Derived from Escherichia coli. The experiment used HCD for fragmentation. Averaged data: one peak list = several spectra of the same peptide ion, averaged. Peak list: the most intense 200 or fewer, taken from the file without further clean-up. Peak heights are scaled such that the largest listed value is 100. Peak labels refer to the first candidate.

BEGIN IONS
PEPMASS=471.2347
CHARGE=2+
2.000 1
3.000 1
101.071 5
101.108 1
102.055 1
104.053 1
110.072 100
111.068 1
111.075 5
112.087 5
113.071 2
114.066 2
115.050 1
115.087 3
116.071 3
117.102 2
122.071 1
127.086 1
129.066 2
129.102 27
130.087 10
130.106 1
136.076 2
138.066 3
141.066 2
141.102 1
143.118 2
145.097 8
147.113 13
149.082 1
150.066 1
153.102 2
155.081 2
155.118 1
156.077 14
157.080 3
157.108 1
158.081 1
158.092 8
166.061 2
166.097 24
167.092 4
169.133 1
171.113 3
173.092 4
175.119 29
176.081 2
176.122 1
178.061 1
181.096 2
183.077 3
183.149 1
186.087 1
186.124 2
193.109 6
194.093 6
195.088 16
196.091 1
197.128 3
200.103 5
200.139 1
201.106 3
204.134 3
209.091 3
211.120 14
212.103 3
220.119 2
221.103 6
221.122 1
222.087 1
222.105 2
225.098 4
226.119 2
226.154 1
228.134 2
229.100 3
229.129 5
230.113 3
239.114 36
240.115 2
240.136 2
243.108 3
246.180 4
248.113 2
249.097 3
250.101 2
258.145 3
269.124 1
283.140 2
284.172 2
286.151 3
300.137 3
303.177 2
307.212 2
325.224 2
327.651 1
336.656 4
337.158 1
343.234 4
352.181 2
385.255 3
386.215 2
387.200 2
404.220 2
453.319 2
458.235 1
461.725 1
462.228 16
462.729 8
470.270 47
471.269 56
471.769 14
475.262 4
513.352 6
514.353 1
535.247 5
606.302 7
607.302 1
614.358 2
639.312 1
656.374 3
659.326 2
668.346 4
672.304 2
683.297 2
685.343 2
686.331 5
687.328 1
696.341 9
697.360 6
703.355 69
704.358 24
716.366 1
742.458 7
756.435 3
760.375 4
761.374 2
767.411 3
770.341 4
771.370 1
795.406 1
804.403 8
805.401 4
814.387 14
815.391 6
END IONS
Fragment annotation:
ion	m/z
y1 +R	175.119
y2 +Q	303.177
y4 +AT	475.262
y5 +M	606.302
y6 +P	703.355
y6++	352.181
y7 +T	804.403
b2 +HT	239.114
y1-H2O	157.108
y1-NH3	158.092
y2-NH3	286.151
y3-H2O	386.215
y3-NH3	387.200
y4-NH3	458.235
y4-H2O++	229.129
y6-H2O	685.343
y6-NH3	686.331
b2-H2O	221.103
a2	211.120
p-H2O++	462.228
int. AT-CO	145.097
int. AT-H2O	155.081
int. AT	173.092
int. PM-CO	201.106
int. TQ-H2O	212.103
int. PM	229.100
int. TQ	230.113
int. PMA	300.137
immonium Q	101.071
immonium M	104.053
immonium H	110.072
immonium R-NH3	112.087
immonium H M+1	111.075
y1 M+1	176.122
b2-H2O M+1	222.105
b2 M+1	240.115
p-H2O++ M+1	462.729
y5 M+1	607.302
y6-NH3 M+1	687.328
y6 M+1	704.358
y7 M+1	805.401
Possible peptides:
- HTPMATQR | almost certain
PTMs: none
Elemental formula: C38H64N14O12S
Theoretical neutral mass: 940.4549 Da
Explained intensity: 47%
Protein: UPF0313 protein YgiQ (ygiQ, Q46861)
Order taken from the database: A5-T6